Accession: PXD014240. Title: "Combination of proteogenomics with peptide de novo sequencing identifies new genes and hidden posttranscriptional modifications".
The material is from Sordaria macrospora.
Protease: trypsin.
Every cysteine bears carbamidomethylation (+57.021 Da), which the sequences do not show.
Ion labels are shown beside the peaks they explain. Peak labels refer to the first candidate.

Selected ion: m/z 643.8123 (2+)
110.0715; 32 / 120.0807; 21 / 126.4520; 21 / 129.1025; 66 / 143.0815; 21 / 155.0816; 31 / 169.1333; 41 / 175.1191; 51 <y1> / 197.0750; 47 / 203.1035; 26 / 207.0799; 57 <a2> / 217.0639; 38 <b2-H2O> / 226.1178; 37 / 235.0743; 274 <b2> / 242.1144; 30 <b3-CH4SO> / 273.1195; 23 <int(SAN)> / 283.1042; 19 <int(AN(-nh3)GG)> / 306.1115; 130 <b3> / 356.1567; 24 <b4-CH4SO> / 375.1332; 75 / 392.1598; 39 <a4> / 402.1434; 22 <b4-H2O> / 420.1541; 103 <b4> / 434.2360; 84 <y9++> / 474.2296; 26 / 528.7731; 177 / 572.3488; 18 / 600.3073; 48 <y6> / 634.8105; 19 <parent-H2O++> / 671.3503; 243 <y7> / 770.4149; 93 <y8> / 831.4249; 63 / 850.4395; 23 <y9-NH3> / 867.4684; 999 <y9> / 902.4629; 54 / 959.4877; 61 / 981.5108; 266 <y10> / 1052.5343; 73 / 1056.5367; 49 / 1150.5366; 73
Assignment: M(ox)SANPVAN(-nh3)GGTIR, 0.70
Observed mass: 1285.610 Da